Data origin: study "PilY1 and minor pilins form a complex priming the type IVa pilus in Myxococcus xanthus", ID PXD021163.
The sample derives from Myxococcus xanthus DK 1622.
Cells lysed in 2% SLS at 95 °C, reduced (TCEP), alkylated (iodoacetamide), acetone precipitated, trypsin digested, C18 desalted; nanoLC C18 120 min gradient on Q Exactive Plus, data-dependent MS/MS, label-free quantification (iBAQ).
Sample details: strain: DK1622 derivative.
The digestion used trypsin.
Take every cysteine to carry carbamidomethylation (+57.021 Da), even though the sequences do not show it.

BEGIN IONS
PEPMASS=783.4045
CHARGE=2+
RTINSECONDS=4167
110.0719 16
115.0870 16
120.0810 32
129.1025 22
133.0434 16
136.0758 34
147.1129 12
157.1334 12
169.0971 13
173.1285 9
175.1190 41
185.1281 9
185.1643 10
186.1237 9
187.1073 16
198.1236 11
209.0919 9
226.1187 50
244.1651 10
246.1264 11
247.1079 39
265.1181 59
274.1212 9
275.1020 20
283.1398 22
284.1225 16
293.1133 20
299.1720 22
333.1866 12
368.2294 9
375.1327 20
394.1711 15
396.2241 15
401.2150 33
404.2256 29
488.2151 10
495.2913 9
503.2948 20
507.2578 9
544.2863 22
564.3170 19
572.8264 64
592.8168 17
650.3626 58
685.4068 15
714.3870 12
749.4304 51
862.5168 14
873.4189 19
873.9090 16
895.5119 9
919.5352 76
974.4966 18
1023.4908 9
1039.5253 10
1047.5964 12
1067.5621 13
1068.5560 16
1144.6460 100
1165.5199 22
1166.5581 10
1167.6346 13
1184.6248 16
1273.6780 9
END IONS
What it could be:
- EYEPQGLVFVAASR 0.99
Formula: C71H108N18O22; Error: +3.8 ppm; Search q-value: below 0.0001; From protein: Thiol-disulfide oxidoreductase resA (resA, Q1DAK6); Protein positions: 88-101; Neutral mass: 1564.794 Da
Peak annotations: 120.0810 is immonium F, 136.0758 is immonium Y, 175.1190 is y1, 198.1236 is internal PQ-CO, 226.1187 is internal PQ, 265.1181 is a2, 275.1020 is b2-H2O, 283.1398 is internal PQG, 293.1133 is b2, 299.1720 is internal QGL, 333.1866 is y3, 396.2241 is internal PQGL, 404.2256 is y4, 495.2913 is internal PQGLV, 503.2948 is y5, 564.3170 is y11-NH3²⁺, 572.8264 is y11²⁺, 650.3626 is y6, 749.4304 is y7, 862.5168 is y8, 919.5352 is y9, 1047.5964 is y10, 1144.6460 is y11